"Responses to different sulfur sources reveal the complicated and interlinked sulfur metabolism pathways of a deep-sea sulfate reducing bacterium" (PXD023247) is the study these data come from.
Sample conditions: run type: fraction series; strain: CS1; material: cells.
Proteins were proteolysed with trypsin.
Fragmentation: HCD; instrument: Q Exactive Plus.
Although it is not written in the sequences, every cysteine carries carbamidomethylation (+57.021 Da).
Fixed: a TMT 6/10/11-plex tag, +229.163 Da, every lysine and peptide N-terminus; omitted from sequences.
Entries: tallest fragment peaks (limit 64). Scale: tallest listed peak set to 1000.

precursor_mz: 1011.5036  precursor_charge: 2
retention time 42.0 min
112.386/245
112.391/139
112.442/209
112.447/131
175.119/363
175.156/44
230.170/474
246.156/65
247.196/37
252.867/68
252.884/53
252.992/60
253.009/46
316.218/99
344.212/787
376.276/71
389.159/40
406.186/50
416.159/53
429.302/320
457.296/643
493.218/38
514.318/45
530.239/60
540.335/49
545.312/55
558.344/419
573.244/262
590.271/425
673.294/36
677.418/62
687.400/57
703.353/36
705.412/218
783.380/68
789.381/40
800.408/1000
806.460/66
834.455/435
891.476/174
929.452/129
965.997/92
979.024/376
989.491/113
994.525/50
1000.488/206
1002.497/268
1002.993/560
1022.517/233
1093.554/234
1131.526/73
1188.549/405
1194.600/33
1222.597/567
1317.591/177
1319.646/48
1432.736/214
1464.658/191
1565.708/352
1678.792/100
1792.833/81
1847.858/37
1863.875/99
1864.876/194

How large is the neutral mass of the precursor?
Multiplying (m/z − 1.00728) by 2 gives a neutral mass of 2020.993 Da.

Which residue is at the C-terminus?
Arginine, R.

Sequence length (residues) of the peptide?
Peptide length = 16 residues.

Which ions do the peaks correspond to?
175.119  y1
246.156  y2
406.186  y3
493.218  y4
590.271  y5
703.353  y6
800.408  y7
929.452  y8
1000.488  y9
1131.526  y10
1188.549  y11
1317.591  y12
1464.658  y13
1565.708  y14
1678.792  y15
344.212  b1
457.296  b2
558.344  b3
705.412  b4
834.455  b5
891.476  b6
1022.517  b7
1093.554  b8
1222.597  b9
1319.646  b10
1432.736  b11
389.159  y3-NH3
573.244  y5-NH3
783.380  y7-NH3
540.335  b3-H2O
687.400  b4-H2O
316.218  a1
429.302  a2
677.418  a4
806.460  a5
994.525  a7
1194.600  a9
1002.497  precursor-H2O(2+)
1002.993  precursor-NH3(2+)
416.159  internal PSCA
230.170  cleaved tag

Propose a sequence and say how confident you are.
NITFEGMAEPLPSCAR (prob. 0.99)

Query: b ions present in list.
b1, b2, b3, b4, b5, b6, b7, b8, b9, b10 and b11.